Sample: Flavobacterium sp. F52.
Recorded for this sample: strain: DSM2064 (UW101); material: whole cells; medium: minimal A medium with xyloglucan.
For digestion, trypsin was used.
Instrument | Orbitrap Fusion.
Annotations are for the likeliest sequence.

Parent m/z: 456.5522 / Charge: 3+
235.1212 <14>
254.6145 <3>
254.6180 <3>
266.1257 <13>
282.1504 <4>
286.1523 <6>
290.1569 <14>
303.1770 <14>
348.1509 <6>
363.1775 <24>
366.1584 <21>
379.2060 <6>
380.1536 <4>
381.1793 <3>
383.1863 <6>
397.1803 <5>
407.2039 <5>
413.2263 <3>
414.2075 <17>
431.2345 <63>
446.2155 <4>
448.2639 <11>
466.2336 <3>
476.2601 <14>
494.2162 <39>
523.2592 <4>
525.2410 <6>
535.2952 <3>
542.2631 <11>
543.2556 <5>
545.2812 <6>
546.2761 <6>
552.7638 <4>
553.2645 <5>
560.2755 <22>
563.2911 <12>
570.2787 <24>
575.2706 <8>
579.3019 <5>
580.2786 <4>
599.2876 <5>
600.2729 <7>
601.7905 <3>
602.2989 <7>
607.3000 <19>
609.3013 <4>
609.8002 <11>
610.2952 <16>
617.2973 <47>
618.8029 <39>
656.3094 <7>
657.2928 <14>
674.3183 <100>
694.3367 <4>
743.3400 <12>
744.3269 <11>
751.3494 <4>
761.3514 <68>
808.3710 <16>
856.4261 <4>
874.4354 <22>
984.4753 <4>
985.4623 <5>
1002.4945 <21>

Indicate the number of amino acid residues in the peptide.
12 amino acid residues.

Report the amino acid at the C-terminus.
The residue is arginine (R).

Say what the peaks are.
303.1770: y2 +QR, 431.2345: y3 +Q, 560.2755: y4 +E, 617.2973: y5 +G, 674.3183: y6 +G, 761.3514: y7 +S, 381.1793: y7++, 874.4354: y8 +L, 1002.4945: y9 +Q, 570.2787: y10++ +H, 618.8029: y11++ +P, 366.1584: b3 +MPH, 494.2162: b4 +Q, 607.3000: b5 +L, 694.3367: b6 +S, 751.3494: b7 +G, 808.3710: b8 +G, 286.1523: y2-NH3, 413.2263: y3-H2O, 414.2075: y3-NH3, 542.2631: y4-H2O, 543.2556: y4-NH3, 599.2876: y5-H2O, 600.2729: y5-NH3, 656.3094: y6-H2O, 657.2928: y6-NH3, 743.3400: y7-H2O, 744.3269: y7-NH3, 856.4261: y8-H2O, 984.4753: y9-H2O, 985.4623: y9-NH3, 609.8002: y11-H2O++, 610.2952: y11-NH3++, 348.1509: b3-H2O, 579.3019: a5, 266.1257: internal HQ, 363.1775: internal PHQ, 379.2060: internal HQL, 476.2601: internal PHQL, 563.2911: internal PHQLS

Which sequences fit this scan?
MPHQLSGGEQQR (0.99)

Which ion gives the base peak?
The peak at m/z 674.3183 is the ion y6, which here means the last 6 residues (GGEQQR), charge 1+.

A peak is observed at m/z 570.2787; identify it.
The ion at m/z 570.2787 is y10++, corresponding to the last 10 residues (HQLSGGEQQR), charge 2+.

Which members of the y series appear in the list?
y2, y3, y4, y5, y6, y7, y8, y9, y10 and y11.